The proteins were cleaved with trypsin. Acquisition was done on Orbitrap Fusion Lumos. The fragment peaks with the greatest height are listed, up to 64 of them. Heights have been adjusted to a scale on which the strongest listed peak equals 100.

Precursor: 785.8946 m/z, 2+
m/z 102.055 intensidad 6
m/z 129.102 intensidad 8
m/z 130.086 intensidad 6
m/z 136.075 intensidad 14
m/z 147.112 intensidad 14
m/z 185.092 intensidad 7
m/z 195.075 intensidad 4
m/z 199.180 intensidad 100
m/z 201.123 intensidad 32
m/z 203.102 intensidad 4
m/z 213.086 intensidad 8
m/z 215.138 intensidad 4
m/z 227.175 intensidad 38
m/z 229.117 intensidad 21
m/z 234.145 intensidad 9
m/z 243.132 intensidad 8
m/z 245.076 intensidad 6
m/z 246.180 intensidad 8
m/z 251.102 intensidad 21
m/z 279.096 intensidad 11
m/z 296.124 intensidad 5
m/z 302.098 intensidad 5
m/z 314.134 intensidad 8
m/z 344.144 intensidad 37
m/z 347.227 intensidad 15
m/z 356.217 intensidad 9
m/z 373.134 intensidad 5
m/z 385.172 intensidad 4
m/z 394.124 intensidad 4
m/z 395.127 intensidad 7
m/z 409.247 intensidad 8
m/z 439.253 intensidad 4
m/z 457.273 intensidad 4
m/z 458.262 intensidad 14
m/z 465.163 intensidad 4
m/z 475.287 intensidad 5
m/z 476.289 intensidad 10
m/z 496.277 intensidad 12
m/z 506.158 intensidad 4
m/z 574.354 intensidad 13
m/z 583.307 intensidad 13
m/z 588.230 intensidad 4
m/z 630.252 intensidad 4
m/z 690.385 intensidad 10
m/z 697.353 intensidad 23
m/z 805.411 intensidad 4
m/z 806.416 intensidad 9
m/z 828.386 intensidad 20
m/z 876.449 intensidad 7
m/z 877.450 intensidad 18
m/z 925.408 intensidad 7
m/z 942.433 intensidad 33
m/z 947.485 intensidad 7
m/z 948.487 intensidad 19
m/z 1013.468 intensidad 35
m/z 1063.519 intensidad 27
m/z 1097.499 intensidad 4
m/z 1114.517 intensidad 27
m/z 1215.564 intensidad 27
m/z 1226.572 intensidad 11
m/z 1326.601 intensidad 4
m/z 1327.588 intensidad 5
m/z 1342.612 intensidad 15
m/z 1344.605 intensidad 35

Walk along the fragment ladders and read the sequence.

Precursor at m/z 785.8946 and 2+, hence neutral mass 1569.775 Da.

Starting from water plus a proton (19.018), the y series reads from the C-terminus:
y1 147.112: +128.094 = K
y2 246.180: +99.068 = V
y3 409.247: +163.067 = Y
y4 496.277: +87.030 = S
y5 583.307: +87.030 = S
y6 697.353: +114.046 = N
y7 828.386: +131.033 = M
y8 942.433: +114.047 = N
y9 1013.468: +71.035 = A
y10 1114.517: +101.049 = T
y11 1215.564: +101.047 = T
y12 1344.605: +129.041 = E
From the last y ion up to MH+: 226.18 = a mass that would fit L/I + L/I

We read the b series from the N-terminus, starting from a proton (1.007):
b2 227.175: +226.168 = a mass that would fit L/I + L/I
b3 356.217: +129.042 = E

Reading, N- to C-terminus: [226.168 Da]ETTANMNSSYVK (unresolved stretches are given as masses).

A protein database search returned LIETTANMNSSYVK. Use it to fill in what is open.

Gap 226.168 -> LI (226.168)
Calculated mass 1569.771 Da; observed 1569.775 Da.

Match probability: 0.99
Matched peaks:
  102.055 imm E
  129.102 y1-H2O+
  130.086 y1-NH3+
  136.075 imm Y
  147.112 y1+
  185.092 internal TT-H2O
  199.180 a2+
  203.102 internal TT
  215.138 internal IE-CO
  227.175 b2+
  243.132 internal IE
  246.180 y2+
  251.102 internal SY
  356.217 b3+
  409.247 y3+
  439.253 b4-H2O+
  496.277 y4+
  583.307 y5+
  697.353 y6+
  828.386 y7+
  925.408 y8-NH3+
  942.433 y8+
  1013.468 y9+
  1097.499 y10-NH3+
  1114.517 y10+
  1215.564 y11+
  1326.601 y12-H2O+
  1327.588 y12-NH3+
  1344.605 y12+